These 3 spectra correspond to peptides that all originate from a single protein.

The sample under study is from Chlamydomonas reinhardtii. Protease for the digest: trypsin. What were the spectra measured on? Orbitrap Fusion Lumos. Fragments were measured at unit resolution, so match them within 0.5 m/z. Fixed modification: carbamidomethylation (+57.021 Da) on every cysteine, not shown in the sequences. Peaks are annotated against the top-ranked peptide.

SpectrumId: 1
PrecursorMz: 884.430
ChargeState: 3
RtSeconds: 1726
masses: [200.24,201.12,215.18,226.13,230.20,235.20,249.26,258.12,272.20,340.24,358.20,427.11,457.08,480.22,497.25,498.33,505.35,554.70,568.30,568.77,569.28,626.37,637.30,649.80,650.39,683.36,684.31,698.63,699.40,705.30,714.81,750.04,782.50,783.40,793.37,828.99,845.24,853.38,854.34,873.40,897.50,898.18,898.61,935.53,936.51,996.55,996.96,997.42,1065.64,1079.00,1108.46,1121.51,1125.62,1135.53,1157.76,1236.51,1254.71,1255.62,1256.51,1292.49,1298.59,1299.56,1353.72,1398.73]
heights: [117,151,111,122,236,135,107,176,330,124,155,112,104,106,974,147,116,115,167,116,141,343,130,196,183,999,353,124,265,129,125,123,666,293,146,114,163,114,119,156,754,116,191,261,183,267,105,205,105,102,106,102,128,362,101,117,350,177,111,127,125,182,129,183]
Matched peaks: a2 = 230.20; y4(2+) = 249.26; b2 = 258.12; y2 = 272.20; a3 = 358.20; y4 = 497.25; y4 iso1 = 498.33; b4-H2O = 505.35; b10(2+) = 568.30; y5 = 626.37; b11(2+) = 649.80; y6 = 683.36; y6 iso1 = 684.31; b12(2+) = 699.40; y7 = 782.50; y7 iso1 = 783.40; y8 = 897.50; b8 or b16(2+) = 935.53; y9 = 996.55; y10 = 1125.62; b10 = 1135.53; y11 = 1254.71; y11 iso1 = 1255.62; b11 = 1298.59; y12 = 1353.72
Peptide candidates:
#1 AWKHPDAESLYVEEVDVGEPQPR (prob. 0.99)

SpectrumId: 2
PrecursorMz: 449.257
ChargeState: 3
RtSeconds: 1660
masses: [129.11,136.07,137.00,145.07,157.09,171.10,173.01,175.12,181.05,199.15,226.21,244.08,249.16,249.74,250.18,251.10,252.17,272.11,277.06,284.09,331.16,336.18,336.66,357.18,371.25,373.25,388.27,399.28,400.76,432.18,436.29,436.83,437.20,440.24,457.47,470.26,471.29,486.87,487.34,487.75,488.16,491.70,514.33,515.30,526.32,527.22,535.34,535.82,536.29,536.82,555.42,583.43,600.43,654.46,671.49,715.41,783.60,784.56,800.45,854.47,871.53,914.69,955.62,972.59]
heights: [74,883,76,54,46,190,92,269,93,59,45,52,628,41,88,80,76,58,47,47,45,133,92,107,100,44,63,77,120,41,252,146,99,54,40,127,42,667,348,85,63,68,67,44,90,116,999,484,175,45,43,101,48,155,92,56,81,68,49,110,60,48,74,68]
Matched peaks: immonium Y = 136.07; y1 = 175.12; a2 = 249.16; b2 = 277.06; y2 = 331.16; y6(2+) = 336.18; y3-NH3 = 371.25; y3 = 388.27; y7(2+) = 400.76; y8(2+) = 436.29; y4-NH3 = 470.26; y4-NH3 iso1 = 471.29; y9(2+) = 486.87; y4 = 487.34; y10-H2O(2+) = 526.32; y10(2+) = 535.34; y5 = 600.43; y6-NH3 = 654.46; y6 = 671.49; y7 = 800.45; y8-NH3 = 854.47; y8 = 871.53; y9 = 972.59
Peptide candidates:
#1 YIPTAEALVGRR (prob. 0.99)

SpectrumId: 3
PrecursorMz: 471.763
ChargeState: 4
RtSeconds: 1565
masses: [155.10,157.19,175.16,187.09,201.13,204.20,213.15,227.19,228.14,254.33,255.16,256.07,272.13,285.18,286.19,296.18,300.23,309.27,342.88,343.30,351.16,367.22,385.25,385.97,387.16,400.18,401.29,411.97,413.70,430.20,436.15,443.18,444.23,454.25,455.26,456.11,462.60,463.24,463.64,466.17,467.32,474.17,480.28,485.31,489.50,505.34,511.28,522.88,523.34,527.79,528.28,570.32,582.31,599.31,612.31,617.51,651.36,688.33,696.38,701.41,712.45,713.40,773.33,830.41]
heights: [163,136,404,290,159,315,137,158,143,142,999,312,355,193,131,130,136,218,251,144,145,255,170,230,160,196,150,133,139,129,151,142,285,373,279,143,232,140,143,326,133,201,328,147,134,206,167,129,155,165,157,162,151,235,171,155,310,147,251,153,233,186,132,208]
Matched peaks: y2-NH3 = 187.09; y2 = 204.20; y3 = 367.22; b4 = 400.18; y4 = 480.28; b5-NH3 = 511.28; y10(2+) = 522.88; b10(2+) = 527.79; b5 = 528.28; b6-NH3 = 582.31; b6 or y5-H2O = 599.31; y6 = 688.33; b7 = 712.45; y8 = 830.41
Peptide candidates:
#1 KGDVQALKVDAAAHLYGK (prob. 0.99)

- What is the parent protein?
  methionine--tRNA ligase (CHLRE_02g087950v5, A0A2K3E124).

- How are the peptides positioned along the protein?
  KGDVQALKVDAAAHLYGK (8-25), AWKHPDAESLYVEEVDVGEPQPR (827-849), YIPTAEALVGRR (858-869).

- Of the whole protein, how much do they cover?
  Residue count: 53 covered of 976 total (5%).